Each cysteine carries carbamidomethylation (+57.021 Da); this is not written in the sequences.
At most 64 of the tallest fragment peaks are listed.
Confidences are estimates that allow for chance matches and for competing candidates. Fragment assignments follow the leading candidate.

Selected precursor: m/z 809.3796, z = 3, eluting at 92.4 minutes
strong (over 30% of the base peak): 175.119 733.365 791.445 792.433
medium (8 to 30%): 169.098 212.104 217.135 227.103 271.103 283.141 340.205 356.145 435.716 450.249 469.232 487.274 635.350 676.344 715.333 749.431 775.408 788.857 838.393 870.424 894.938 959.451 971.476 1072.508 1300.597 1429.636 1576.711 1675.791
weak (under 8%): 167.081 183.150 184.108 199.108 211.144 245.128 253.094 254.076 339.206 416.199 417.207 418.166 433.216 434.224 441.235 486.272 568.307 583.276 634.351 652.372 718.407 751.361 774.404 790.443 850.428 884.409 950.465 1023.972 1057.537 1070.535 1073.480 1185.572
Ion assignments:
y6 733.365
y1 175.119
y18²⁺ 1072.508
internal PN 212.104
internal PEE 356.145
y7 870.424
y13 1576.711
y13²⁺ 788.857
y14²⁺ 838.393
y8 971.476
internal PEEI 469.232
y16²⁺ 959.451
y12²⁺ 715.333
y7²⁺ 435.716
y5 676.344
b2 169.098
internal PE 227.103
y11 1300.597
y12 1429.636
y14 1675.791
y15²⁺ 894.938
b3 283.141
y3 450.249
y10 1185.572
y9 1070.535
internal PE-CO 199.108
y3-NH3 433.216
internal PN-CO 184.108
b8 850.428
y17²⁺ 1023.972
b7 751.361
y16-H2O²⁺ 950.465
Plausible peptides:
#1 APNPEEIVFEDDVTHGPEFQR [99%]
Monoisotopic mass: 2425.1186 Da
Precursor mass error: -0.7 ppm
Matched intensity: 58%
Cleavages seen: 17 of 20
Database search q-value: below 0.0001
Species: Bombyx mori
Order not shown by the fragments: A1-P2, P17-E18, F19-Q20

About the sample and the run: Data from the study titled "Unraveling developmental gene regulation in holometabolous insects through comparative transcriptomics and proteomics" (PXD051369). Sample from Bombyx mori. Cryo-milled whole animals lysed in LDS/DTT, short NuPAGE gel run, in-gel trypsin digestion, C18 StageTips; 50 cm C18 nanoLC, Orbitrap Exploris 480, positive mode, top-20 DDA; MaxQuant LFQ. Recorded for this sample: material: whole animal; time: pupa, day 3 post-pupation; stage: pupa. The peptides come from proteins digested with trypsin. Spectra were recorded on Orbitrap Exploris 480 using HCD fragmentation.